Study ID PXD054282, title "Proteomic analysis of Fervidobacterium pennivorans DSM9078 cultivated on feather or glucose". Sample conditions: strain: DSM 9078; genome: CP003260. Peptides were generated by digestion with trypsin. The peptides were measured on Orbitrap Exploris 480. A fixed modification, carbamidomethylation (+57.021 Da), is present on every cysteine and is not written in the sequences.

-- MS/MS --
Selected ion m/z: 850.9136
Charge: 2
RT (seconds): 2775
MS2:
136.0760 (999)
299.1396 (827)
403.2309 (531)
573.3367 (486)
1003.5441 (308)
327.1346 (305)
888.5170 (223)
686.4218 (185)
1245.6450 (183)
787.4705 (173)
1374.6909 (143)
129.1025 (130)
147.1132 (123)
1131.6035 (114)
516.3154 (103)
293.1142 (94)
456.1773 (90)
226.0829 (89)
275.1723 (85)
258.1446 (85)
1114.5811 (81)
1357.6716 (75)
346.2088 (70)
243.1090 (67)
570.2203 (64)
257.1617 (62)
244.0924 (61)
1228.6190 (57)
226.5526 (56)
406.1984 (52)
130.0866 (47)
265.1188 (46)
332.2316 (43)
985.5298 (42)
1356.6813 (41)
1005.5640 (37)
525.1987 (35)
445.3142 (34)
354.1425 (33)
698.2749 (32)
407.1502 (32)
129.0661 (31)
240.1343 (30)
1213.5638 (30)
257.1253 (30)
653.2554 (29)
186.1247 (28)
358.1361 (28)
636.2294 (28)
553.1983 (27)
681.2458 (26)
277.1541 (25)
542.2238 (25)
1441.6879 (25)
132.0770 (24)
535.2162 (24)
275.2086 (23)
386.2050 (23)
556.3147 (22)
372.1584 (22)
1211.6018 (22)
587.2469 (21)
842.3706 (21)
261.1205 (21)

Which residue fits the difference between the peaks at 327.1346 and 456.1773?
Gap of 129.0427 observed, consistent with residue mass 129.0426 for glutamate (E).

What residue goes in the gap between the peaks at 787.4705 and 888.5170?
The observed gap, 101.0465, agrees with the residue mass of threonine (T), 101.0477.

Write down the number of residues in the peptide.
Residue count: 15.

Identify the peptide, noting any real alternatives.
YYENQDTTLGIGAQK
ID confidence: 99%

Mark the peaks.
internal-GA at 129.0661; y1-H2O at 129.1025; y1-NH3 at 130.0866; Y immonium at 136.0760; y1 at 147.1132; internal-EN-H2O at 226.0829; internal-NQ at 243.1090; internal-EN at 244.0924; internal-GAQ at 257.1253; y2-H2O at 257.1617; y2-NH3 at 258.1446; internal-YE-CO at 265.1188; y2 at 275.1723; internal-YE at 293.1142; a2 at 299.1396; b2 at 327.1346; y3 at 346.2088; internal-NQD at 358.1361; y4-NH3 at 386.2050; y4 at 403.2309; b3 at 456.1773; y5 at 516.3154; internal-YENQ at 535.2162; a4 at 542.2238; b4-NH3 at 553.1983; y6-NH3 at 556.3147; b4 at 570.2203; y6 at 573.3367; y7 at 686.4218; b5 at 698.2749; y8 at 787.4705; y9 at 888.5170; y10-H2O at 985.5298; y10 at 1003.5441; y11-NH3 at 1114.5811; y11 at 1131.6035; y12-NH3 at 1228.6190; y12 at 1245.6450; y13-H2O at 1356.6813; y13-NH3 at 1357.6716; y13 at 1374.6909

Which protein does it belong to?
Stage II sporulation protein E (SpoIIE) (Ferpe_0858, H9UBS9), residues 307 to 321.

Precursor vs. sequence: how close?
The calculated m/z equals 850.9099; accordingly, the error equals +4.3 ppm.

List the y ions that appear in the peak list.
y1, y2, y3, y4, y5, y6, y7, y8, y9, y10, y11, y12 and y13.